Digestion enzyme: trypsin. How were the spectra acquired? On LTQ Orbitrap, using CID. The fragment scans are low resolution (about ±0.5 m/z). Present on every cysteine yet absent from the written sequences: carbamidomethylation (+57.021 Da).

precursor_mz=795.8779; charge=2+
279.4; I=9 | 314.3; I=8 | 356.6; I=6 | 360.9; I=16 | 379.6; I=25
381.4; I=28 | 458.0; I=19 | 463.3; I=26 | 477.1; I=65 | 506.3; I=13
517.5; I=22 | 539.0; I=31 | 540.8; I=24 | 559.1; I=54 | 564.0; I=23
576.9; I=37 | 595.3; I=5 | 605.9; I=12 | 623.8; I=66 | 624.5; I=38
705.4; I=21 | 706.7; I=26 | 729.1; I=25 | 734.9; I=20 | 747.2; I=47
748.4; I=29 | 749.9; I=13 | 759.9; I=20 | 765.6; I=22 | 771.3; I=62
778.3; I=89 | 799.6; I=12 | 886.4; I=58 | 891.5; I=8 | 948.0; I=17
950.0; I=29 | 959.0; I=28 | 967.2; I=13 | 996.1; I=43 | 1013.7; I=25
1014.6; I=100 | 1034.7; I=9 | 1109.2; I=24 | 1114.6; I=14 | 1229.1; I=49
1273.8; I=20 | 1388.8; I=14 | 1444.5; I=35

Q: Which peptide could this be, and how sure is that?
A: TTNFIQDFFDNTK, firm, 99%

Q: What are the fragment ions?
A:
477.1,y4
559.1,b5-H2O
705.4,b6
771.3,y6
886.4,y7
967.2,b8
1014.6,y8
1114.6,b9
1388.8,y11
1444.5,b12

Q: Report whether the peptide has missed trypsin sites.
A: None.

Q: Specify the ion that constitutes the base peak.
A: m/z 1014.6: y8, the last 8 residues (QDFFDNTK), charge 1+.

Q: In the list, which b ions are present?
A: b6, b8, b9 and b12.

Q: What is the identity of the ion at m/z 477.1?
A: m/z 477.1 is labelled y4, which refers to the last 4 residues (DNTK), charge 1+.